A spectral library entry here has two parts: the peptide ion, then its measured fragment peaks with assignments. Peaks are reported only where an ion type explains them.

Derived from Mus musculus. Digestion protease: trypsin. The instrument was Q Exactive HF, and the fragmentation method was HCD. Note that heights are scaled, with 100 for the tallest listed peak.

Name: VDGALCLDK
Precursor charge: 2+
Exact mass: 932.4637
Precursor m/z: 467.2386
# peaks
129.102 (99) = y1-H2O
130.086 (75) = y1-NH3
147.113 (100) = y1
187.108 (47) = a2
215.103 (33) = b2
244.094 (18) = int(DGA)
262.140 (31) = y2
345.159 (18) = int(GALC)
375.224 (24) = y3
478.233 (38) = y4
591.316 (31) = y5
719.376 (64) = y7
769.357 (18) = b8-H2O
816.388 (19) = y8-H2O
834.404 (69) = y8
Confidence in the match: 0.99